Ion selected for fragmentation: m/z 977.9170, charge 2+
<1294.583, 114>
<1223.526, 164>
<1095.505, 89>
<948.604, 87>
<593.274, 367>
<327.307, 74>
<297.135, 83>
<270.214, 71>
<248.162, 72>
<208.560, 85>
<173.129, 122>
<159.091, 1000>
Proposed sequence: GAWSDGSAEWDTVSEETK - 60%
Assigned peaks: {"W immonium": 159.091, "y2": 248.162, "b3-H2O": 297.135, "y5": 593.274, "y10": 1223.526, "y11": 1294.583}

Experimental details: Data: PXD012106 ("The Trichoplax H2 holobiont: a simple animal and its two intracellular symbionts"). The sample was prepared from Trichoplax sp. H2. Experimental condition: material: whole animals. Protease: trypsin. Instrument = Q Exactive; fragmentation = HCD.